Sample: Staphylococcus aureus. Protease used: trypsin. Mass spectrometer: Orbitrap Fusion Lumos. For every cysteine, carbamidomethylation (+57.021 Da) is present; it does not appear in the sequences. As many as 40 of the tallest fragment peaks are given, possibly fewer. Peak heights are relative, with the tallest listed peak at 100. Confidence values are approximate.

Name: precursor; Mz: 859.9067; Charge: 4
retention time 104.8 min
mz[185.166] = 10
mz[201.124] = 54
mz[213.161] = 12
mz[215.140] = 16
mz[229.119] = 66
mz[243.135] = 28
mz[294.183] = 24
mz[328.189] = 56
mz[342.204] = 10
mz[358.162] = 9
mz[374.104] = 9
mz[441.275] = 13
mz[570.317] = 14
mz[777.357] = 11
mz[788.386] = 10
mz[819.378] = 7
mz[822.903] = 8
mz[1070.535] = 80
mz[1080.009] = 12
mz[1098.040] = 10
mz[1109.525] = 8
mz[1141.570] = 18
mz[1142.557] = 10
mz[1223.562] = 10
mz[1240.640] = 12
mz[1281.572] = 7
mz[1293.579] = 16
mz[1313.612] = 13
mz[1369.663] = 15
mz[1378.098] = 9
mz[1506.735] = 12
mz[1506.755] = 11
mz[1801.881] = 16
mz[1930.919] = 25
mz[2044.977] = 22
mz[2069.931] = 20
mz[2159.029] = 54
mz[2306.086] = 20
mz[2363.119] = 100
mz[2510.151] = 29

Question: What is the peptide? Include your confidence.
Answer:
1. DIVLELEDM[+15.9949]GFDIEASHHEVAPGQHEIDFK [high]

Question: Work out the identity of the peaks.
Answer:
m/z 185.17: internal IV-CO
m/z 201.12: a2
m/z 213.16: internal IV
m/z 215.14: internal LE-CO
m/z 229.12: b2
m/z 243.14: internal LE
m/z 294.18: y2
m/z 328.19: b3
m/z 342.20: internal VLE
m/z 358.16: internal LED
m/z 441.28: b4
m/z 570.32: b5
m/z 1070.54: y9
m/z 1080.01: y19++
m/z 1141.57: y10
m/z 1223.56: b22-H2O++
m/z 1240.64: y11
m/z 1506.74: y13
m/z 1801.88: y16
m/z 1930.92: y17
m/z 2159.03: y19
m/z 2306.09: y20
m/z 2363.12: y21
m/z 2510.15: y22

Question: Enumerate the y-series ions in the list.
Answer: y2, y9, y10, y11, y13, y16, y17, y19, y20, y21 and y22.

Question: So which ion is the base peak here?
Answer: m/z 2363.119, ion y21, the last 21 residues (GFDIEASHHEVAPGQHEIDFK), charge 1+.

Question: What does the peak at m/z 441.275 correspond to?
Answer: The annotation at m/z 441.275 is b4, which stands for the first 4 residues (DIVL), charge 1+.